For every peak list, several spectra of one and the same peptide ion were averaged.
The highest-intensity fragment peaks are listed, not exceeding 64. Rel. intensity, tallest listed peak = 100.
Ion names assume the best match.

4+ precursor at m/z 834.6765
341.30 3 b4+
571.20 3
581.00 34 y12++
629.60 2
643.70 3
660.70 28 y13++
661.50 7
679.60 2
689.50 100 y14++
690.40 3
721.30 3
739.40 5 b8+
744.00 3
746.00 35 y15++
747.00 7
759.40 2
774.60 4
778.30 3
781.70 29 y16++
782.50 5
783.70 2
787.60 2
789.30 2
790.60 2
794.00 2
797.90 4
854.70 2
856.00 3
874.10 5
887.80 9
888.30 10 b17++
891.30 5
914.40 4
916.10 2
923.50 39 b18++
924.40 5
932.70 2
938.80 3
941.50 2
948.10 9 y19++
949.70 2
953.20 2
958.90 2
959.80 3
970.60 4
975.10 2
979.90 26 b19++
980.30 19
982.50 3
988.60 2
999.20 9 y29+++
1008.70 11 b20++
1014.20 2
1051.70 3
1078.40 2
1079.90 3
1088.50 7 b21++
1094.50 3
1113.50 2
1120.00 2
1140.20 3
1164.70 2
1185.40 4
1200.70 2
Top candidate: ALGVSPDVGLQQYIDAFAIGC[Carbamidomethyl]PPHAGGGIGLER 0.90
Elemental formula: C148H231N41O45S
Intensity explained: 67%
Order taken from the database: A1-V4, S5-V8, G9-I14, D15-F17, P22-R33

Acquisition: Source organism: Schizosaccharomyces pombe. The method of fragmentation was CID. Low-resolution MS/MS; allow 0.5 m/z on fragment masses.